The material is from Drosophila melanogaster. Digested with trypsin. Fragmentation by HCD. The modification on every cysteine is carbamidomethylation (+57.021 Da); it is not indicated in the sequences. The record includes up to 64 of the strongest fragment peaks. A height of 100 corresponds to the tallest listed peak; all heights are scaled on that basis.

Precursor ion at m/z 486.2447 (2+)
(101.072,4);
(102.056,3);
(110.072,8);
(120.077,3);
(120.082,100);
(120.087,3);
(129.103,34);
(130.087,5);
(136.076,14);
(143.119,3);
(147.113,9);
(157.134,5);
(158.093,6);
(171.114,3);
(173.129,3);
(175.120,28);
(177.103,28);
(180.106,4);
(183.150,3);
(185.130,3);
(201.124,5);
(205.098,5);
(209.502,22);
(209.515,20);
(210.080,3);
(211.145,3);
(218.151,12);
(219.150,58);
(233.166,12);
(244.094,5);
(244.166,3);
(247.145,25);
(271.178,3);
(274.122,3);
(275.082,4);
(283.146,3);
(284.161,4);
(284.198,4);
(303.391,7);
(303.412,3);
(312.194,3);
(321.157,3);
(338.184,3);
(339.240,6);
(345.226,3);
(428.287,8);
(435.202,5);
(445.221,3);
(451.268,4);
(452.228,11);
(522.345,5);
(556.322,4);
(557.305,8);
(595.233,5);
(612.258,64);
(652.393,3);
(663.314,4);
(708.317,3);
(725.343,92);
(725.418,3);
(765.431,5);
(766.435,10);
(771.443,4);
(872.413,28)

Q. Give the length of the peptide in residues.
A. A total of 7 residues.

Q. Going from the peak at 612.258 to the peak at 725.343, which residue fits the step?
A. The two peaks differ by 113.085; this matches leucine or isoleucine (L/I), residue mass 113.084.

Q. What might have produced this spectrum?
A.
1) VFICNYR [0.99]

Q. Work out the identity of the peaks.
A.
immonium F	120.082
y5+	725.343
y4+	612.258
a2+	219.150
y1+	175.120
y6+	872.413
b2+	247.145
immonium Y	136.076
y3+	452.228
y1-NH3+	158.093
y4-NH3+	595.233
y3-NH3+	435.202
int CN	275.082
y2-NH3+	321.157
y2+	338.184
int IC	274.122
y5-NH3+	708.317

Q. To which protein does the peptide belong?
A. LD24657p (DmP29, Q9W0X3), residues 226 to 232.

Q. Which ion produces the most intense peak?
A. The ion immonium F gives the peak at m/z 120.082; it corresponds to the immonium ion of phenylalanine.

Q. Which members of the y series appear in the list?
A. y1, y2, y3, y4, y5 and y6.

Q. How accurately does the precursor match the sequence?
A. The calculated m/z equals 486.2420; accordingly, the error equals +5.5 ppm.